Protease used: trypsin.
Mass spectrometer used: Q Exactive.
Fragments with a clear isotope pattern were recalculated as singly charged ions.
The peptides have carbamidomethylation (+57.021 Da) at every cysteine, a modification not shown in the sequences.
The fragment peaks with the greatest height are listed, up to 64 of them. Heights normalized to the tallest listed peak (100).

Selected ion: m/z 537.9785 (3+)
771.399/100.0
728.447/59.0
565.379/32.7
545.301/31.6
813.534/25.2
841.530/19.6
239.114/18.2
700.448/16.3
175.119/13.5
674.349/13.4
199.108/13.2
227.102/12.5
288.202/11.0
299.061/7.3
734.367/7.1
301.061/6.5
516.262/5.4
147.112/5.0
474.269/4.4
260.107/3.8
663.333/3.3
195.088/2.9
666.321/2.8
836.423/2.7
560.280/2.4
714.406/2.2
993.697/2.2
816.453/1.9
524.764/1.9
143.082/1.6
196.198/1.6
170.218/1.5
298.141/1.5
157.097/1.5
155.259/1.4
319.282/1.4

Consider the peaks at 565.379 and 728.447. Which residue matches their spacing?
A residue mass of 163.063, that of tyrosine (Y), matches the observed gap of 163.068.

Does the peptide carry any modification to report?
No, there is none to report.

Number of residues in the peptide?
Number of residues: 14.

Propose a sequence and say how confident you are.
- RPVIVYIPEAGELR, probability 0.99

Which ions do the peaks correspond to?
175.119 [y1+], 199.108 [internal PE-CO], 227.102 [internal PE], 288.202 [y2+], 298.141 [internal PEA], 474.269 [y4+], 545.301 [y5+], 565.379 [b5+], 674.349 [y6+], 700.448 [a6+], 728.447 [b6+], 771.399 [y7+], 813.534 [a7+], 841.530 [b7+]

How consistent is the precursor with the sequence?
The calculated value is m/z 537.9788, and the resulting error is -0.5 ppm.

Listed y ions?
y1, y2, y4, y5, y6 and y7.